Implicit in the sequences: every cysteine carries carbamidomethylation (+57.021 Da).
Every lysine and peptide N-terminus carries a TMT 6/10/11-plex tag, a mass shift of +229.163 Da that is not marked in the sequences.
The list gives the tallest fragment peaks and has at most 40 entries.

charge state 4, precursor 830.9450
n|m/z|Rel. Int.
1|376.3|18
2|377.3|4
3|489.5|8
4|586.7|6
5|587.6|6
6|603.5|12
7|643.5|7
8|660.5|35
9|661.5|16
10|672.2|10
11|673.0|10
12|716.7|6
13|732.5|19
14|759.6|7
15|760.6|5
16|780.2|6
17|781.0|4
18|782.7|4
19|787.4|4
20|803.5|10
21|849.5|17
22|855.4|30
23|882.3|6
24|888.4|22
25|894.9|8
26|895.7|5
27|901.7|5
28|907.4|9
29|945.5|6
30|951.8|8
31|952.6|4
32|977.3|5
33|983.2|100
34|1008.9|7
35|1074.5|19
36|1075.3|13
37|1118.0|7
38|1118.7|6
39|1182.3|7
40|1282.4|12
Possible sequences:
* QKPM[Oxidation]NVGLSETQNGGMSQEAVGNIK: fairly high, 95%
Modified residues: oxidation on M4
Calculated mass: 3319.7473 Da
Precursor error: +1.1 ppm
Bond coverage: 10 of 24
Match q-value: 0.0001
Observed mass: 3319.751 Da
Order not shown by the fragments: Q1-L8, S9-E10, T11-N13, S17-A20
Fragment annotation: 660.5 -> y4, 1074.5 -> b16 2+, 376.3 -> y1, 661.5 -> y4 isotope, 603.5 -> y3, 672.2 -> b8 2+, 951.8 -> b13 2+, 489.5 -> y2, 759.6 -> y5, 643.5 -> y4-NH3, 1008.9 -> b15 2+, 780.2 -> b10 2+, 377.3 -> y1 isotope

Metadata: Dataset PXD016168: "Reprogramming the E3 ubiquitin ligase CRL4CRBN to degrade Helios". Taxonomy: Homo sapiens. Sample details: run type: fraction series; strain: Jurkat; material: cells; health: T-cell acute lymphoblastic leukemia cell line; time: 4 hours; tmt channels: vehicle (DMSO) x3, ALV1 1 µM, ALV2 1 µM; fraction: 19. The protease here was trypsin. Setup: Orbitrap Fusion Lumos, CID. Fragment m/z values are accurate only to about 0.5.